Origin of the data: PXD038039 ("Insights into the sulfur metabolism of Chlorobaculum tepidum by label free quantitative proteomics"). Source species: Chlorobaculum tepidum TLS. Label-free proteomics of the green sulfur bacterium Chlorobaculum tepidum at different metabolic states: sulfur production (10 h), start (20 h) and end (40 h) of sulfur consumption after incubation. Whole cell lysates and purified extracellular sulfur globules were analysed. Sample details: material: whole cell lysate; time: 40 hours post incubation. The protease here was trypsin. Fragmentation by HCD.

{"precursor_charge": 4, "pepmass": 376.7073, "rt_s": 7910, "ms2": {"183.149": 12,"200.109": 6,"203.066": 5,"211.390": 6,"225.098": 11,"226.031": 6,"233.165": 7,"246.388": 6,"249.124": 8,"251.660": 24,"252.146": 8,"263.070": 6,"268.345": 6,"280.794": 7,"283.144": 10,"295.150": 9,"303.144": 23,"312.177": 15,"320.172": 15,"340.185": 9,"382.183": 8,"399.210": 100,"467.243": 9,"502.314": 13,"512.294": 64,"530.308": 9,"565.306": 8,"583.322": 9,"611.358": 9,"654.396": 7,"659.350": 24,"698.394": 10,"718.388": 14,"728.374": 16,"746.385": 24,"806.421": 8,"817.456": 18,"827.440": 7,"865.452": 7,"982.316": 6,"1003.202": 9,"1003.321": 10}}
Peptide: FYRPLESVLSHR
Estimated probability: 99%
Modified residues: none
Chemical formula: C69H106N20O18
Bond coverage: 7 of 11
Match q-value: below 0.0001
Neutral mass: 1502.800 Da
Residues whose order the peaks leave open: F1-R3, P4-L5, H11-R12
Ion assignments: {"399.210": "y3", "512.294": "y4", "312.177": "y2", "320.172": "internal YR", "225.098": "internal SH", "698.394": "y6", "283.144": "a2", "611.358": "y5", "340.185": "internal PLE", "530.308": "internal YRPL", "295.150": "y2-NH3", "467.243": "b3", "382.183": "y3-NH3", "806.421": "b6", "827.440": "y7", "200.109": "y3 2+"}